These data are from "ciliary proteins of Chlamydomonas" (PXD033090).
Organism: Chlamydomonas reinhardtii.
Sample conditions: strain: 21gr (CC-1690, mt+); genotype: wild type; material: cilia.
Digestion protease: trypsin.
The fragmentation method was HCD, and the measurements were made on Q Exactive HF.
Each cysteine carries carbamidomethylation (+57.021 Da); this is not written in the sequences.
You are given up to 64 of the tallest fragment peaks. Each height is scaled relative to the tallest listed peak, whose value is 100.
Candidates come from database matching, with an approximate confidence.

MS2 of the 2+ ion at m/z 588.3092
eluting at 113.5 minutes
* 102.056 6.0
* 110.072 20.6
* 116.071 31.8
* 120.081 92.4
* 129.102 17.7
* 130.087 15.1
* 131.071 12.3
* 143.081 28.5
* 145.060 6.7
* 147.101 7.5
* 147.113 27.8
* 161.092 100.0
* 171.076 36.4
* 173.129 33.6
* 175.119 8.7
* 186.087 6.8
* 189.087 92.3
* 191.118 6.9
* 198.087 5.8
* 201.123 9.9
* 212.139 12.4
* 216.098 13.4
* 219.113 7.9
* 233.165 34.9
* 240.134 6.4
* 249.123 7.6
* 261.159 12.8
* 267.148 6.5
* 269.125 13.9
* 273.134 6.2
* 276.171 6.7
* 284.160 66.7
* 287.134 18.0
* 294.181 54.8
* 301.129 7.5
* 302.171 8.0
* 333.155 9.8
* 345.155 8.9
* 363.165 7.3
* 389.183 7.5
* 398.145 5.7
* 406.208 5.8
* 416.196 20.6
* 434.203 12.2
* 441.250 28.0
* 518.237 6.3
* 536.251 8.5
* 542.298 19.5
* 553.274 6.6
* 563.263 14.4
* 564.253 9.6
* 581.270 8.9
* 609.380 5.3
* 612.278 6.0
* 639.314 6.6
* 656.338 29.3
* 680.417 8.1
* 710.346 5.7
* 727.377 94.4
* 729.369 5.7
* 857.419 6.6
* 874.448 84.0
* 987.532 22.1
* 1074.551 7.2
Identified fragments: 147.113: y1 +K, 294.181: y2 +F, 441.250: y3 +F, 542.298: y4 +T, 656.338: y5 +N, 727.377: y6 +A, 874.448: y7 +F, 987.532: y8 +L, 189.087: b2 +TS, 302.171: b3 +L, 129.102: y1-18, 130.087: y1-17, 276.171: y2-18, 639.314: y5-17, 710.346: y6-17, 857.419: y7-17, 171.076: b2-18, 284.160: b3-18, 161.092: a2, 173.129: SL-28 internal, 186.087: AN internal, 191.118: FA-28 internal, 198.087: NT-18 internal, 201.123: SL internal, 216.098: NT internal, 219.113: FA internal, 233.165: LF-28 internal, 249.123: TF internal, 261.159: LF internal, 269.125: ANT-18 internal, 287.134: ANT internal, 333.155: FAN internal, 345.155: NTF-18 internal, 363.165: NTF internal, 434.203: FANT internal, 120.081: immonium F
Candidate peptides: {"TSLFANTFFK": "99%"}
Modifications: none
Chemical formula: C57H82N12O15
Calculated monoisotopic mass: 1174.6023 Da
Matched intensity: 78%
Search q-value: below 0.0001